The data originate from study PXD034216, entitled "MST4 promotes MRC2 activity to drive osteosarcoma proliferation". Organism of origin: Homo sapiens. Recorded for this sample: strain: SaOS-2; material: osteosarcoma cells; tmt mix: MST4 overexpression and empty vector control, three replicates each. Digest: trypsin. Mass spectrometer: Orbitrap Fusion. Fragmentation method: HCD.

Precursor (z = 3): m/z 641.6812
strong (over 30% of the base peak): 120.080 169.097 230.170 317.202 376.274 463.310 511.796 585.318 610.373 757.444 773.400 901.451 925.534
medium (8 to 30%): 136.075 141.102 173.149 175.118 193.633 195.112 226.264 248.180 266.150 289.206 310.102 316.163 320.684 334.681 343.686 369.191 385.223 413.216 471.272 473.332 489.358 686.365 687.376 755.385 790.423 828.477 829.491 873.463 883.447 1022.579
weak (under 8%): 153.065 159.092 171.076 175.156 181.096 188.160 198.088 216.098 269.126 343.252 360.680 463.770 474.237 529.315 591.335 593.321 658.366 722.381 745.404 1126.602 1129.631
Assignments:
m/z 376.274: y1 +K[+229.1629]
m/z 463.310: y2 +S
m/z 610.373: y3 +F
m/z 757.444: y4 +F
m/z 828.477: y5 +A
m/z 925.534: y6 +P
m/z 1022.579: y7 +P
m/z 511.796: y7²⁺
m/z 755.385: y12²⁺
m/z 317.202: b1 +[+229.1629]-S
m/z 471.272: b3 +PG
m/z 585.318: b4 +N
m/z 686.365: b5 +T
m/z 773.400: b6 +S
m/z 901.451: b7 +Q
m/z 883.447: b7-H2O
m/z 289.206: a1
m/z 658.366: a5
m/z 745.404: a6
m/z 873.463: a7
m/z 141.102: PA-CO internal
m/z 169.097: PA internal
m/z 195.112: PP internal
m/z 198.088: NT-H2O internal
m/z 216.098: NT internal
m/z 266.150: PPA internal
m/z 269.126: PGN internal
m/z 316.163: PAF internal
m/z 413.216: PPAF internal
m/z 120.080: imm F
m/z 230.170: whole tag
Hits: {"[+229.1629]-SPGNTSQPPAFFSK[+229.1629]": 0.99}
Mass error: -4.5 ppm
Intensity explained: 74%
Bonds covered: 13 of 13
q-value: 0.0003
Organism: Homo sapiens